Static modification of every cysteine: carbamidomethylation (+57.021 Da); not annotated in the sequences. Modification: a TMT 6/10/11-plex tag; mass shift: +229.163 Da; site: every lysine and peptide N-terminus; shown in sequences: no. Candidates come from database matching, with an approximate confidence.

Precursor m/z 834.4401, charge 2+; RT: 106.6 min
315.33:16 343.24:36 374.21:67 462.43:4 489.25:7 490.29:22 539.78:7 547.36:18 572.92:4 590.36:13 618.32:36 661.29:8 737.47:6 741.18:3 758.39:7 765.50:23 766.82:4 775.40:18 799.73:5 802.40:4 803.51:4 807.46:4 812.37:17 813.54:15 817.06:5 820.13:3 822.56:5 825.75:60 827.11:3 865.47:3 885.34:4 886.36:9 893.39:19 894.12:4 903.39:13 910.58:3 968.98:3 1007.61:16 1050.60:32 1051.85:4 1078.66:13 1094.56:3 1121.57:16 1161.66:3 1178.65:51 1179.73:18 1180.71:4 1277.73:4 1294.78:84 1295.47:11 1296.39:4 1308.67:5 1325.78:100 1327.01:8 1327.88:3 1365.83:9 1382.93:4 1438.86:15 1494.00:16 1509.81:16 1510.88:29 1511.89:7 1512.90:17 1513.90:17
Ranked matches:
1) IFGAFQNATDAQR | 99%
Molecular formula: C71[13C]4H115N20[15N]O22; Calculated mass: 1666.8630 Da; Share of listed intensity explained: 74%; Cleavages seen: 12 of 12; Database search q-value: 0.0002; Protein match: Mitogen-activated protein kinase (PAPYR_8005, A0ABQ8UBN5); Residues: 44-56; Observed mass: 1666.866 Da
Peaks accounted for:
315.33 16 a1
343.24 36 b1
374.21 67 y3
462.43 4 a2
489.25 7 y4
490.29 22 b2
539.78 7 unknown
547.36 18 b3
572.92 4 unknown
590.36 13 y5
618.32 36 b4
661.29 8 y6
737.47 6 a5
741.18 3 unknown
758.39 7 y7-NH3
765.50 23 b5
766.82 4 unknown
775.40 18 y7
799.73 5 unknown
802.40 4 unknown
803.51 4 unknown
807.46 4 unknown
812.37 17 unknown
813.54 15 unknown
817.06 5 unknown
820.13 3 unknown
822.56 5 unknown
825.75 60 p-H2O 2+
827.11 3 unknown
865.47 3 a6
885.34 4 y8-H2O
886.36 9 y8-NH3
893.39 19 b6
894.12 4 unknown
903.39 13 y8
910.58 3 unknown
968.98 3 unknown
1007.61 16 b7
1050.60 32 y9
1051.85 4 unknown
1078.66 13 b8
1094.56 3 unknown
1121.57 16 y10
1161.66 3 unknown
1178.65 51 y11
1179.73 18 unknown
1180.71 4 unknown
1277.73 4 b10-NH3
1294.78 84 b10
1295.47 11 unknown
1296.39 4 unknown
1308.67 5 y12-NH3
1325.78 100 y12
1327.01 8 unknown
1327.88 3 unknown
1365.83 9 b11
1382.93 4 unknown
1438.86 15 unknown
1494.00 16 b12
1509.81 16 unknown
1510.88 29 unknown
1511.89 7 unknown
1512.90 17 unknown
1513.90 17 unknown

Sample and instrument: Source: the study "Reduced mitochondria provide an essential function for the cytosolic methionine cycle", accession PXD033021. Material from Paratrimastix pyriformis was analysed. Proteolysis was carried out with trypsin. Setup: Orbitrap Fusion, CID. Fragment tolerance: 0.5 m/z.